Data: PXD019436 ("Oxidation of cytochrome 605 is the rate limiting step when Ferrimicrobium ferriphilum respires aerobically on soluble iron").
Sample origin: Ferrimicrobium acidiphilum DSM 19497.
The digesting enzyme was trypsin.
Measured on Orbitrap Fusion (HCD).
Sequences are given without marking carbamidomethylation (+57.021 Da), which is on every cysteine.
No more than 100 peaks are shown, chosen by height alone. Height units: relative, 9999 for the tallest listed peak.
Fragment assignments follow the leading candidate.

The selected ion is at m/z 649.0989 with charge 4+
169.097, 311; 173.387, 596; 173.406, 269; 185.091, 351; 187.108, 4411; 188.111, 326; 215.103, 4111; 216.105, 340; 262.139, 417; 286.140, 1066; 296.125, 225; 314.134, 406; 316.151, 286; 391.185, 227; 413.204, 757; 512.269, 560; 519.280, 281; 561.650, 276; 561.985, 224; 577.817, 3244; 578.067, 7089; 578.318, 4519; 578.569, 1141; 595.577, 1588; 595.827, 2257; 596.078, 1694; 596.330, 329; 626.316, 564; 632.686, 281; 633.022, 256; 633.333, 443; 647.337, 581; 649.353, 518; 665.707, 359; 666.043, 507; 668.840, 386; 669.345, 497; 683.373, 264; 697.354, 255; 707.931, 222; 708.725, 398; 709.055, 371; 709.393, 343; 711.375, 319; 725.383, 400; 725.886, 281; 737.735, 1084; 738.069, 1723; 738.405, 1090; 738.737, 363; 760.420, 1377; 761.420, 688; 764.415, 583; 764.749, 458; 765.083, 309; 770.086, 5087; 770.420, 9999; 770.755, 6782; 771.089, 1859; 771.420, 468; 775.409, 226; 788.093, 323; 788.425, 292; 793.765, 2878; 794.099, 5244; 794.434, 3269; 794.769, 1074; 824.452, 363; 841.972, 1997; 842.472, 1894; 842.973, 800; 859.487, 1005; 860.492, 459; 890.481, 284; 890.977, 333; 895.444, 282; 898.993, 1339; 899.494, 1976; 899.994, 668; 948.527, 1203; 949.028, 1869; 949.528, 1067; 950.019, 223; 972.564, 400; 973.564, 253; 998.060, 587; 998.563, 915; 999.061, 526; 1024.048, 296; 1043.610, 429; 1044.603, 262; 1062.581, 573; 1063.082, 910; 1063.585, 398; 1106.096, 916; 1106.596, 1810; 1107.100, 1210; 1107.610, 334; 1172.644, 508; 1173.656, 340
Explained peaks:
262.139 y2 +DK
391.185 y3 +E
519.280 y4 +K
647.337 y5 +Q
760.420 y6 +L
859.487 y7 +V
972.564 y8 +L
1043.610 y9 +A
1172.644 y10 +E
841.972 y15^2+
561.650 y15^3+
898.993 y16^2+ +N
948.527 y17^2+ +V
632.686 y17^3+
998.060 y18^2+ +V
665.707 y18^3+
1062.581 y19^2+ +E
708.725 y19^3+
1106.096 y20^2+ +S
737.735 y20^3+
770.086 y21^3+ +P
577.817 y21^4+
793.765 y22^3+ +A
595.577 y22^4+
215.103 b2 +DV
286.140 b3 +A
711.375 b14^2+
578.318 y10-NH3^2+
890.481 y16-NH3^2+
187.108 a2
169.097 int. AP
185.091 int. PS
296.125 int. PSE-H2O
314.134 int. PSE
316.151 int. SEV
413.204 int. PSEV
512.269 int. PSEVV
626.316 int. PSEVVN
188.111 a2 13C
216.105 b2 13C
561.985 y15^3+ 13C
578.067 y21^4+ 13C
595.827 y22^4+ 13C
596.078 y22^4+ 13C2
596.330 y22^4+ 13C3
633.022 y17^3+ 13C
666.043 y18^3+ 13C
709.055 y19^3+ 13C
709.393 y19^3+ 13C2
738.069 y20^3+ 13C
738.405 y20^3+ 13C2
738.737 y20^3+ 13C3
761.420 y6 13C
770.420 y21^3+ 13C
770.755 y21^3+ 13C2
771.089 y21^3+ 13C3
794.099 y22^3+ 13C
794.434 y22^3+ 13C2
794.769 y22^3+ 13C3
842.472 y15^2+ 13C
842.973 y15^2+ 13C2
860.492 y7 13C
890.977 y16-NH3^2+ 13C
899.494 y16^2+ 13C
899.994 y16^2+ 13C2
949.028 y17^2+ 13C
949.528 y17^2+ 13C2
973.564 y8 13C
998.563 y18^2+ 13C
999.061 y18^2+ 13C2
1063.082 y19^2+ 13C
1063.585 y19^2+ 13C2
1106.596 y20^2+ 13C
1107.100 y20^2+ 13C2
1107.610 y20^2+ 13C3
1173.656 y10 13C
Best candidate: DVAPSEVVNPGDKIEALVLQKEDK - 99%
Modifications: none; Intensity explained: 92%; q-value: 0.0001; Taxon: Ferrimicrobium acidiphilum; Order not fixed by the main ion series: D1-V2, P10-I14, D23-K24